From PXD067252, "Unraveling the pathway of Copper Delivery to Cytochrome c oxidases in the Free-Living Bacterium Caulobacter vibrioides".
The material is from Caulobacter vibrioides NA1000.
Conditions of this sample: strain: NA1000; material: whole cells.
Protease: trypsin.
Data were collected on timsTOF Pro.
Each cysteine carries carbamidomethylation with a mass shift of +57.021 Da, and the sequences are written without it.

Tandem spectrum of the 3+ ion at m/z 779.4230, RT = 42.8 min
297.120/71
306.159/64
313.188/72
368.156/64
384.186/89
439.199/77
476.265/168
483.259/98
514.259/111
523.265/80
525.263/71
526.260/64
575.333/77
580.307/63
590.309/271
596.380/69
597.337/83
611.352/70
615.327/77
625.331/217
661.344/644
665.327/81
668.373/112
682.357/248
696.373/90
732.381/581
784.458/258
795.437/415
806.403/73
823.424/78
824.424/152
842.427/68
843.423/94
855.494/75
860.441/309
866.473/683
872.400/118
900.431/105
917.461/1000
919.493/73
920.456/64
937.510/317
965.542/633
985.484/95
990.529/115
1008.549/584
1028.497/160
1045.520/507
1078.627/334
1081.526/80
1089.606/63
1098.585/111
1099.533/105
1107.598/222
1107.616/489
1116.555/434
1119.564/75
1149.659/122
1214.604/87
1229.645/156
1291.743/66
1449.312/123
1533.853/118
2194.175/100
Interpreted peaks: y(2) 306.159, y(4) 476.265, y(5) 590.309, y(6) 661.344, y(7) 732.381, y(8) 860.441, y(9) 917.461, y(10) 1045.520, y(10)++ 523.265, y(11) 1116.555, y(12) 1229.645, y(12)++ 615.327, y(22) 2194.175, b(6) 526.260, b(7) 625.331, b(8) 696.373, b(9) 824.424, b(10) 937.510, b(11) 1008.549, b(12) 1107.616, b(14) 1291.743, y(9)-NH3 900.431, y(10)-NH3 1028.497, y(11)-NH3 1099.533, b(10)-H2O 919.493, b(11)-H2O 990.529, b(12)-H2O 1089.606, a(7) 597.337, a(8) 668.373, internal-AQI 313.188, internal-PTAN 384.186, internal-PTANV 483.259
Best match: AAPTANVAQIAVLAQGQAANGLMR
Conf.: secure, 99%
Close rivals: n/a
Monoisotopic mass: 2335.2430 Da
Precursor error: +1.8 ppm
Organism: Caulobacter vibrioides
Neutral mass: 2335.247 Da
Order not fixed by the main ion series: P3-N6, G21-L22, M23-R24
Likely also present: VSADEDAIALVGVDQAPDAGLLAK, charge 3, m/z 780.08; its peaks: y(8) 784.458, y(9) 855.494, b(9) 872.400, b(10) 985.484, y(11) 1098.585